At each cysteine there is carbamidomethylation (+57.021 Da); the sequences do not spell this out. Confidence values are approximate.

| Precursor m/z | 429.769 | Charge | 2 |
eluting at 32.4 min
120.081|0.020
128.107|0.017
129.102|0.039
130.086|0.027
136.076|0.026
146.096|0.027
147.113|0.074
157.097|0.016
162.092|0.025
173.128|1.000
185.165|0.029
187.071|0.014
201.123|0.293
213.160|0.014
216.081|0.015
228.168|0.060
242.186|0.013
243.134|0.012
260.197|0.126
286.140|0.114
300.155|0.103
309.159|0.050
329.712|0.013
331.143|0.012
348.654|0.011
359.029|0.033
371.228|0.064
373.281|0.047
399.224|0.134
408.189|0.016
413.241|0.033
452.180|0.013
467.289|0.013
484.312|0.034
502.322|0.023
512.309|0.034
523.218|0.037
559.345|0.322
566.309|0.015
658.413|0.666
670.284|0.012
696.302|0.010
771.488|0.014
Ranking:
- SLVGEIIK [high]
Modified residues: none
Calculated monoisotopic mass: 857.5222 Da
Backbone bonds with an ion: 6 of 7
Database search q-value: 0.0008
Fragment matches:
147.113  y1
260.197  y2
373.281  y3
502.322  y4
559.345  y5
658.413  y6
329.712  y6²⁺
201.123  b2
129.102  y1-H2O
130.086  y1-NH3
242.186  y2-H2O
484.312  y4-H2O
173.128  a2
157.097  int VG
185.165  int LV-CO
187.071  int GE
213.160  int LV
243.134  int EI
286.140  int VGE
300.155  int GEI
399.224  int LVGE
413.241  int GEII

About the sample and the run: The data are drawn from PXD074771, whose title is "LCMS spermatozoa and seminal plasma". Sample species: Equus caballus. Conditions of this sample: material: seminal plasma. The protease here was trypsin. How were the spectra acquired? On Q Exactive HF, using HCD.